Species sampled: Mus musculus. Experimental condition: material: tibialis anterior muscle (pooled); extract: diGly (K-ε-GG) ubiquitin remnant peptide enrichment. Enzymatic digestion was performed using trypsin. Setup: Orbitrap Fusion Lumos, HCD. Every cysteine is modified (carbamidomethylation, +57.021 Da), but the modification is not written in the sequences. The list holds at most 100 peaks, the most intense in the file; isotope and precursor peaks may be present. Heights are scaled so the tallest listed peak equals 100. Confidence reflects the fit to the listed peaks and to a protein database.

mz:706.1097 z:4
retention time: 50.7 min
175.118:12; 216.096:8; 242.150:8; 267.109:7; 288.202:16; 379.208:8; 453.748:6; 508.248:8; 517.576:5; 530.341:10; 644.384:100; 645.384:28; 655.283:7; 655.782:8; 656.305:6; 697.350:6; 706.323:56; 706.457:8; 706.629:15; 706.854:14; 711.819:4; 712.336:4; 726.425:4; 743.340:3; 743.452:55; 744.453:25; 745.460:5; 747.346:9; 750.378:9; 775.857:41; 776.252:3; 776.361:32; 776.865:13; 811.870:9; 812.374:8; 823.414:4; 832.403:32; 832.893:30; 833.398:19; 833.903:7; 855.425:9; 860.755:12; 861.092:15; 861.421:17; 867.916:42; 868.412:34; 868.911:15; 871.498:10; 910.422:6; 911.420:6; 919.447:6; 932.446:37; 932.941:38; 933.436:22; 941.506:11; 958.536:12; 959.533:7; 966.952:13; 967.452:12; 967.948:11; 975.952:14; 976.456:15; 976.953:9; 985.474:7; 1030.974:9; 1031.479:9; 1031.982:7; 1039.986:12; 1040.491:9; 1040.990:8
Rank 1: IQHELEEAEERADIAESQVNK[+114.0429]LR - weak, 50% / LQHELEEAEERADIAESQVNK[+114.0429]LR - weak, 50%
Fragment annotation, taking the likeliest candidate: 175.118 y1 | 216.096 SQ internal | 242.150 b2 | 267.109 HE internal | 288.202 y2 | 379.208 b3 | 508.248 b4 | 517.576 b13+++ | 530.341 y3 | 644.384 y4 | 645.384 y4 M+1 | 726.425 y5-NH3 | 743.452 y5 | 744.453 y5 M+1 | 745.460 y5 M+2 | 750.378 b6 | 775.857 b13++ | 776.361 b13++ M+1 | 776.865 b13++ M+2 | 832.403 b14++ | 860.755 y21+++ | 861.092 y21+++ M+1 | 861.421 y21+++ M+2 | 867.916 b15++ | 868.412 b15++ M+1 | 868.911 b15++ M+2 | 871.498 y6 | 932.446 b16++ | 932.941 b16++ M+1 | 933.436 b16++ M+2 | 941.506 y7-NH3 | 958.536 y7 | 959.533 y7 M+1 | 966.952 b17-H2O++ | 967.452 b17-H2O++ M+1 | 967.948 b17-H2O++ M+2 | 975.952 b17++ | 976.456 b17++ M+1 | 976.953 b17++ M+2 | 1030.974 b18-H2O++ | 1031.479 b18-H2O++ M+1 | 1031.982 b18-H2O++ M+2 | 1039.986 b18++ | 1040.491 b18++ M+1 | 1040.990 b18++ M+2